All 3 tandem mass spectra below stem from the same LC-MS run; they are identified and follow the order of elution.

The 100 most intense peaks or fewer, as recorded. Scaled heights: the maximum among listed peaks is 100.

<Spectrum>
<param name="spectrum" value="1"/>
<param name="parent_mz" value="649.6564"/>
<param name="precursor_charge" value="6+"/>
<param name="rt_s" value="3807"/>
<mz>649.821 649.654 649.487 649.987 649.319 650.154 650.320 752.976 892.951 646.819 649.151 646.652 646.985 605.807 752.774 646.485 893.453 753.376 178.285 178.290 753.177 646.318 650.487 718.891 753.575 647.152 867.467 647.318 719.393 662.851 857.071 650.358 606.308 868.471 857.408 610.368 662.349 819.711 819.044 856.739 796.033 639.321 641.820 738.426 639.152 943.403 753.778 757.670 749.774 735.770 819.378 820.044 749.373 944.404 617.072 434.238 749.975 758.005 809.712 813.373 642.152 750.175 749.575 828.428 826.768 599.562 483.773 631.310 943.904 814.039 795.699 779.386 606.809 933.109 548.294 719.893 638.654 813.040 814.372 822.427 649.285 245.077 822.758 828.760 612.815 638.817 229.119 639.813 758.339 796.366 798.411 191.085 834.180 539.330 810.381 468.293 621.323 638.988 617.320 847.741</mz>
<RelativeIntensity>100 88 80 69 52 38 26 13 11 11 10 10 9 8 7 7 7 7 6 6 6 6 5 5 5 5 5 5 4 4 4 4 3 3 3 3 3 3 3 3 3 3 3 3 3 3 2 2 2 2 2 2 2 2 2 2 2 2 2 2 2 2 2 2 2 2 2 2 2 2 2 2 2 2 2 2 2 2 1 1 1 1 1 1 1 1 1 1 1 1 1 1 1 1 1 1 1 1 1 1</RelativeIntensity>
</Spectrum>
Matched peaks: 468.293 [y4], 539.330 [y5 +A], 610.368 [y6 +A], 738.426 [y7 +Q], 867.467 [y8 +E], 434.238 [y8^2], 483.773 [y9^2 +V], 548.294 [y10^2 +E], 605.807 [y11^2 +D], 662.349 [y12^2 +L], 718.891 [y13^2 +L], 796.033 [b20^3], 638.988 [precursor-CH4SO^6], 646.652 [precursor-H2O^6], 646.819 [precursor-NH3^6], 649.654 [precursor^6], 606.308 [y11^2 iso1], 606.809 [y11^2 iso2], 639.152 [precursor-CH4SO^6 iso1], 639.321 [precursor-CH4SO^6 iso2], 646.985 [precursor-NH3^6 iso1], 647.152 [precursor-NH3^6 iso2], 647.318 [precursor-NH3^6 iso3], 649.821 [precursor^6 iso1], 649.987 [precursor^6 iso2], 650.154 [precursor^6 iso3], 662.851 [y12^2 iso1], 719.393 [y13^2 iso1], 719.893 [y13^2 iso2], 796.366 [b20^3 iso1], 868.471 [y8 iso1]
ID: M(ox)SM(ox)GHEVVGHWFNEEVKENLALLDEVEQAAHALK
P(correct): 85%
Other contenders: other - 15%
Calculated mass: 3891.8560 Da; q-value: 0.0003

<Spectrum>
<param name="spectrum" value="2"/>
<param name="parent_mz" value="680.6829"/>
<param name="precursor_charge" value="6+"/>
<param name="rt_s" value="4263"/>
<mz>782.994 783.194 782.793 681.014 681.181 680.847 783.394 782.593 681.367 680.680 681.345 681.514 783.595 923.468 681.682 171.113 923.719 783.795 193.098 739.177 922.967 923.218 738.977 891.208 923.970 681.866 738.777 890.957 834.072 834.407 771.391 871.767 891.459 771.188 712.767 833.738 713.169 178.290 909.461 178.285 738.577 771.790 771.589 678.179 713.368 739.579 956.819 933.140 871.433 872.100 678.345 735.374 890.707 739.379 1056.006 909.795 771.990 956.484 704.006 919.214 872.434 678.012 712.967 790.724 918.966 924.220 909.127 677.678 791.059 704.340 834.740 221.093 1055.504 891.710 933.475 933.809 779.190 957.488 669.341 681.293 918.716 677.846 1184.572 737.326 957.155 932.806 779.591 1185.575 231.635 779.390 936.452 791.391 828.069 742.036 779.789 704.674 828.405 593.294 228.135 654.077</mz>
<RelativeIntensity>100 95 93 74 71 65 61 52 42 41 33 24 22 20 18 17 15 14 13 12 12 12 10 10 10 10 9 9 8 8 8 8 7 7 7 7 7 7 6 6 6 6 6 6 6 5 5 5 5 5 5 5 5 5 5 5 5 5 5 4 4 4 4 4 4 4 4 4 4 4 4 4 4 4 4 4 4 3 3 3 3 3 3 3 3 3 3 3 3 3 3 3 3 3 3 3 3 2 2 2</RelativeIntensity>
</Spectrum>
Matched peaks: 231.635 [y3^2 +MRR], 737.326 [y12^2], 936.452 [y16^2], 1055.504 [y18^2 +HT], 704.006 [y18^3], 790.724 [y20^3 +FI], 833.738 [y21^3 +E], 871.433 [y22^3 +I], 909.127 [y23^3 +L], 932.806 [y24^3 +A], 956.484 [y25^3 +A], 171.113 [b2 +AV], 228.135 [b3 +G], 677.846 [b14^2], 677.678 [precursor-H2O^6], 680.680 [precursor^6], 680.847 [precursor^6 iso1], 681.014 [precursor^6 iso2], 681.181 [precursor^6 iso3], 704.340 [y18^3 iso1], 704.674 [y18^3 iso2], 791.059 [y20^3 iso1], 791.391 [y20^3 iso2], 834.072 [y21^3 iso1], 834.407 [y21^3 iso2], 834.740 [y21^3 iso3], 871.767 [y22^3 iso1], 872.100 [y22^3 iso2], 872.434 [y22^3 iso3], 909.461 [y23^3 iso1], 909.795 [y23^3 iso2], 933.140 [y24^3 iso1], 933.475 [y24^3 iso2], 933.809 [y24^3 iso3], 956.819 [y25^3 iso1], 957.155 [y25^3 iso2], 957.488 [y25^3 iso3], 1056.006 [y18^2 iso1]
ID: AVGYEGNAHVTIAALIEFIHTATLLHDDVVDESDMRR
P(correct): 90%
Other contenders: none in contention
Calculated mass: 4078.0218 Da; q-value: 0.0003

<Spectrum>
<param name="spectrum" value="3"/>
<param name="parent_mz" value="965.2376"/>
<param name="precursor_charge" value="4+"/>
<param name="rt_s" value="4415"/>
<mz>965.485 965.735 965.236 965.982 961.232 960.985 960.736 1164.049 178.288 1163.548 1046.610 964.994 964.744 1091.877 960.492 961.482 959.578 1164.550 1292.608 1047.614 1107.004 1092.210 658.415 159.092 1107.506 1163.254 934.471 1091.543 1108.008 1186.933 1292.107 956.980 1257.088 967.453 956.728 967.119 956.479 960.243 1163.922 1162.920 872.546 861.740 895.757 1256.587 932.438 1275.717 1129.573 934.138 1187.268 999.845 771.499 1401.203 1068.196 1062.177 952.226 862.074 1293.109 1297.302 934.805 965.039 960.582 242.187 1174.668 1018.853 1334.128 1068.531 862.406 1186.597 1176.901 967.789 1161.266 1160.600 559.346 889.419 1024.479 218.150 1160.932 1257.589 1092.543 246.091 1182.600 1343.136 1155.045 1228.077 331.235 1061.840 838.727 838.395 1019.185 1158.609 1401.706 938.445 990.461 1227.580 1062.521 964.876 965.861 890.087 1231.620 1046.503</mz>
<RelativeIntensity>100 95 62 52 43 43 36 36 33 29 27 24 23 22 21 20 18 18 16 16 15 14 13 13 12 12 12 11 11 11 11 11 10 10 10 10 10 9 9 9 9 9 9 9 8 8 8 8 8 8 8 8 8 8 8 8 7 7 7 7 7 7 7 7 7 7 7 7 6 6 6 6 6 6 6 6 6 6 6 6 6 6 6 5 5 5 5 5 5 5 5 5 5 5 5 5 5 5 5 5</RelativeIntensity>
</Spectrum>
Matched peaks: 218.150 [y2 +AK], 331.235 [y3 +L], 559.346 [y5 +EV], 658.415 [y6 +V], 771.499 [y7 +L], 872.546 [y8 +T], 959.578 [y9 +S], 1046.610 [y10 +S], 1174.668 [y11 +Q], 1275.717 [y12 +T], 1107.004 [b18^2], 1163.548 [b19^2 +I], 1256.587 [b20^2 +W], 1292.107 [b21^2 +A], 861.740 [b21^3], 967.119 [b24^3 +TQS], 1334.128 [b22-NH3^2], 960.736 [precursor-H2O^4], 960.985 [precursor-NH3^4], 965.236 [precursor^4], 159.092 [immonium W], 862.074 [b21^3 iso1], 862.406 [b21^3 iso2], 960.582 [y9 iso1], 961.232 [precursor-NH3^4 iso1], 961.482 [precursor-NH3^4 iso2], 965.485 [precursor^4 iso1], 965.735 [precursor^4 iso2], 965.982 [precursor^4 iso3], 967.453 [b24^3 iso1], 967.789 [b24^3 iso2], 1047.614 [y10 iso1], 1107.506 [b18^2 iso1], 1108.008 [b18^2 iso2], 1164.049 [b19^2 iso1], 1164.550 [b19^2 iso2], 1257.088 [b20^2 iso1], 1257.589 [b20^2 iso2], 1292.608 [b21^2 iso1], 1293.109 [b21^2 iso2]
ID: EFEQIYPKPGWVEHDPMEIWATQSSTLVEVLAK
P(correct): 90%
Other contenders: none in contention
Calculated mass: 3856.9022 Da; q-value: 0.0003

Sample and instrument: Species of origin: Escherichia coli. Sample conditions: fraction: peptide SEC fraction 5. enzyme=trypsin. Setup: Orbitrap Fusion Lumos, HCD.